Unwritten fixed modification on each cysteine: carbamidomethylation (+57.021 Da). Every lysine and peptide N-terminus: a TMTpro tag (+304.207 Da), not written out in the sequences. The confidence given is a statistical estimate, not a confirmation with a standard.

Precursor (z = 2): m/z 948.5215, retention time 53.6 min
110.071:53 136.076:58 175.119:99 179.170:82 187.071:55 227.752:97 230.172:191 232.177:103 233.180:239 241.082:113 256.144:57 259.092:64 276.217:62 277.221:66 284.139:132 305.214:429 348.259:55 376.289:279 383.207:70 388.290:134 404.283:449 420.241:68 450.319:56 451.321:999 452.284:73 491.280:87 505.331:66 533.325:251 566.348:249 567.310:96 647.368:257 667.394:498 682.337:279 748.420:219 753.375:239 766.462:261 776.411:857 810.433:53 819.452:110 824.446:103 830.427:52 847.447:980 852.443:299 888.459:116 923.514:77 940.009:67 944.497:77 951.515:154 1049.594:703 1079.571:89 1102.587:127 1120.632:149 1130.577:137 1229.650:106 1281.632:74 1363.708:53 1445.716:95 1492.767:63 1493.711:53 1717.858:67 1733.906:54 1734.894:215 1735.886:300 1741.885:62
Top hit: VENEAPWVTDK
Estimated probability: 99%
Formula: C73[13C]14H136N16[15N]4O26
Calculated mass: 1895.0286 Da
Matched intensity: 66%
Cleavages seen: 10 of 10
From protein: ATP-binding cassette sub-family C member 2 (ABCC2, Q92887)
Species: Homo sapiens
Measured neutral mass: 1895.028 Da
Stretches of unproven order: none
Interpreted peaks: 256.144 int(PW-CO); 284.139 int(PW); 305.214 tag ion; 376.289 a_1; 383.207 int(PWV); 404.283 b_1; 451.321 y_1; 505.331 a_2; 533.325 b_2; 566.348 y_2; 647.368 b_3; 667.394 y_3; 748.420 a_4; 766.462 y_4; 776.411 b_4; 819.452 a_5; 830.427 b_5-NH3; 847.447 b_5; 940.009 precursor-NH3++; 944.497 b_6; 1049.594 y_6; 1102.587 a_7; 1120.632 y_7; 1130.577 b_7; 1229.650 b_8; 1363.708 y_9; 1445.716 b_10; 1492.767 y_10

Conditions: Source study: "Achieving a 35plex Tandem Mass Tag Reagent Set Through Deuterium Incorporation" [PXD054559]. Sample origin: Homo sapiens. Conditions of this sample: material: cells. The digestion used trypsin. Acquired with HCD fragmentation.